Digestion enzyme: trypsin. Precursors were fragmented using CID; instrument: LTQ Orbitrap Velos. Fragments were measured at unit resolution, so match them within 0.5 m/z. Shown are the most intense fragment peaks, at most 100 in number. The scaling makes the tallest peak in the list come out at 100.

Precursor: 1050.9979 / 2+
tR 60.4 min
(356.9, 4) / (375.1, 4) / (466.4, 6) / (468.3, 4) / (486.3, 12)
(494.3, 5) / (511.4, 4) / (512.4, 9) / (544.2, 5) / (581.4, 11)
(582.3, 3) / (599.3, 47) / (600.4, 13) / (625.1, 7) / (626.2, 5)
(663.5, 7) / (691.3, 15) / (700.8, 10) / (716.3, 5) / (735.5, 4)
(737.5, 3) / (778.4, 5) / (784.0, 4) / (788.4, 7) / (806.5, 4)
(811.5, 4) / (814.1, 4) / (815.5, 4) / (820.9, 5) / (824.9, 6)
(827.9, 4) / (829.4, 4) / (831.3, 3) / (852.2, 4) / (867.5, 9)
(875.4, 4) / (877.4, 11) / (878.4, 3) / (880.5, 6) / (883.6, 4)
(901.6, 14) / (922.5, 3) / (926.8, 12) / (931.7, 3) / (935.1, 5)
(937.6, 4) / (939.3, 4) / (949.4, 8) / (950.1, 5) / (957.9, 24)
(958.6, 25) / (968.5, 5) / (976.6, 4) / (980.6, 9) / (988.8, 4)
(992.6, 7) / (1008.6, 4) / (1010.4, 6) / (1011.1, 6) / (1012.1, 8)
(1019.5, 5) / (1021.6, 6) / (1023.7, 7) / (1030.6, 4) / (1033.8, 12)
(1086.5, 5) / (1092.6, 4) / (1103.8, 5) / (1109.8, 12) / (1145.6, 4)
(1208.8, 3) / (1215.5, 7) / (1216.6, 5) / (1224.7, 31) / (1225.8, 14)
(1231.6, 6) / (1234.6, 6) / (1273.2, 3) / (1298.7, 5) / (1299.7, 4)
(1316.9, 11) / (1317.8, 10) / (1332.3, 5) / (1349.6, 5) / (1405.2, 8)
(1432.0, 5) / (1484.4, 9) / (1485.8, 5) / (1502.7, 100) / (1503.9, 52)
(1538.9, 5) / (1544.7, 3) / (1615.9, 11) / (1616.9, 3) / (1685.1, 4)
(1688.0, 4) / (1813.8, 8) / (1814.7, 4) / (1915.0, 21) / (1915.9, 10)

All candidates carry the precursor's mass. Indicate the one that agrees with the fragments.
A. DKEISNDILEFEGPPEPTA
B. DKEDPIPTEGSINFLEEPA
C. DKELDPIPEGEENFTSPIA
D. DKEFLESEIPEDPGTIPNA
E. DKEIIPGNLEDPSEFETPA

Option E: DKEIIPGNLEDPSEFETPA. b and y ion matches: 5 for A, 4 for B, 6 for C, 5 for D and 16 for E.

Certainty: 0.99
Peak annotations:
468.3  b4-H2O
486.3  b4
581.4  b5-H2O
599.3  b5
600.4  b5 13C
735.5  b7-H2O
867.5  b8
877.4  y8
878.4  y8 13C
980.6  b9
992.6  y9
1092.6  b10-NH3
1109.8  b10
1224.7  b11
1225.8  b11 13C
1234.6  y11
1502.7  y14
1503.9  y14 13C
1615.9  y15
1616.9  y15 13C
1813.8  b16
1814.7  b16 13C
1915.0  b17
1915.9  b17 13C